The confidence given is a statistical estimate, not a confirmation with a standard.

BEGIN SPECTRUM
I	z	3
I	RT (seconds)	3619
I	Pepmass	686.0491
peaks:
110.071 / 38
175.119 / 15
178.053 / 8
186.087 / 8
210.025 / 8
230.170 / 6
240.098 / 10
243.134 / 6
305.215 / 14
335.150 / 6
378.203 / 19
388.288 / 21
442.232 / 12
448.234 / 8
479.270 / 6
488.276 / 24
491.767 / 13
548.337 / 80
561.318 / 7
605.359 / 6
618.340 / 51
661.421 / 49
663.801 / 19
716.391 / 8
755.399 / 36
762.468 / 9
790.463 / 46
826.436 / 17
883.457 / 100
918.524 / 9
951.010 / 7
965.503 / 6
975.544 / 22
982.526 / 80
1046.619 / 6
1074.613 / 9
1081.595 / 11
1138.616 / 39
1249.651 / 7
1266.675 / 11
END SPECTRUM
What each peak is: y8 883.457, b2 548.337, y9 982.526, y5 618.340, b3 661.421, b4 790.463, y11 1138.616, imm. H 110.071, y6 755.399, b6 2+ 488.276, b6 975.544, y6 2+ 378.203, y7 826.436, y1 175.119, tag ion 305.215, y9 2+ 491.767, y8 2+ 442.232, y10 1081.595, y12 1266.675, a4 762.468, b7 1074.613, b5 918.524, y3 448.234, internal-QG 186.087, y12-NH3 1249.651, y4 561.318, y9-NH3 965.503, a7 1046.619, y2 335.150, internal-LE 243.134, b6-H2O 2+ 479.270
Peptide: K(+304.21)DLEQGVVGAHGLLC(+57.02)R
Estimated confidence: good
Also possible: none close
Molecular formula: C82[13C]7H151N25[15N]2O26S
Calculated mass: 2055.1220 Da
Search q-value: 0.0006
Protein match: Glyoxylate reductase/hydroxypyruvate reductase (Grhpr, Q91Z53)
Protein's organism: Mus musculus

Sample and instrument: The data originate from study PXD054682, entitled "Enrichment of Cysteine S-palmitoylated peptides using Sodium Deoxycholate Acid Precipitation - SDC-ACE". Species listed for the study: Acyrthosiphon pisum and Mus musculus. The sample: material: tissue membrane protein fraction (pooled TMT mix of six tissues); tmt channels: kidney, heart, brain, liver, brown adipose tissue, white adipose tissue (2 replicates each), tissue mixture; extract: SDC-ACE enriched de-palmitoylated peptides; method: TMTpro labelling, high pH RP fractionation, Orbitrap Exploris 480, HCD; fraction: high pH fraction 04. The digesting enzyme was trypsin. Fragmented by HCD.